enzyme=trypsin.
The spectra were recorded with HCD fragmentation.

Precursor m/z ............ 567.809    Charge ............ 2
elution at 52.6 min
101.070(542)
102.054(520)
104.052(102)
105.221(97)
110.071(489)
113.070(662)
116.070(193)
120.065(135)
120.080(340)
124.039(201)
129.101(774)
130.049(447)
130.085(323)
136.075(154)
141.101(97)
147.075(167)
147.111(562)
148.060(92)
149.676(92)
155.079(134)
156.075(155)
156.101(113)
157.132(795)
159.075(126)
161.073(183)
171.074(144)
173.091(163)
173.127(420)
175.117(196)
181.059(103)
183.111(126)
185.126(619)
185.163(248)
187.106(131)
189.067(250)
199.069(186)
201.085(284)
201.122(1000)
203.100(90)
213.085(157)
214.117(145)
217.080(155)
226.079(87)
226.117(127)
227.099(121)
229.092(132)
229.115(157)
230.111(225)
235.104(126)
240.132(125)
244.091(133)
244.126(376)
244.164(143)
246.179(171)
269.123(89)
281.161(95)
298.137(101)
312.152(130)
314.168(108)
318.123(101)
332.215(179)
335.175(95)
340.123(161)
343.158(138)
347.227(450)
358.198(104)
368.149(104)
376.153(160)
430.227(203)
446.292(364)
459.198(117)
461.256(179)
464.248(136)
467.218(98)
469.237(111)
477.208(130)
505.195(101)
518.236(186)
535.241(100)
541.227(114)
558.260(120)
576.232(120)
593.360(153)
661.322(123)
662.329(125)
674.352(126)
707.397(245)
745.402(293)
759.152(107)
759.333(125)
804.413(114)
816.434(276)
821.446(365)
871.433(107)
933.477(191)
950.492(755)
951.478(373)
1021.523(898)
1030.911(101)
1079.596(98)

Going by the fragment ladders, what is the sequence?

Neutral mass 1133.603 Da (precursor m/z 567.809, 2+).

We read the y series from the C-terminus, starting from water plus a proton (19.018):
y1 147.111: +128.093 = K
y2 246.179: +99.068 = V
y3 347.227: +101.048 = T
y4 446.292: +99.065 = V
y5 593.360: +147.068 = F
y6 707.397: +114.037 = N
y7 821.446: +114.049 = N
y8 950.492: +129.046 = E
y9 1021.523: +71.031 = A
Subtracting the last y ion from MH+: 113.09 = L/I

Stepping through the b ions from the N-terminus, beginning from a proton (1.007):
b2 185.126: +184.119 = perhaps A + L/I (order unknown)
b3 314.168: +129.042 = E

The peptide that matches is IAENNFVTVK, with a calculated mass of 1133.608 Da. The mass differences alone cannot distinguish L from I.

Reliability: strong
Fragment assignments: imm E = 102.05, imm F = 120.08, y1-H2O = 129.10, y1-NH3 = 130.09, y1 = 147.11, a2 = 157.13, b2 = 185.13, y2 = 246.18, b3 = 314.17, y3 = 347.23, y4 = 446.29, int(ENNF) = 505.20, y5 = 593.36, y6 = 707.40, y7-NH3 = 804.41, y7 = 821.45, b8-H2O = 871.43, y8 = 950.49, y9 = 1021.52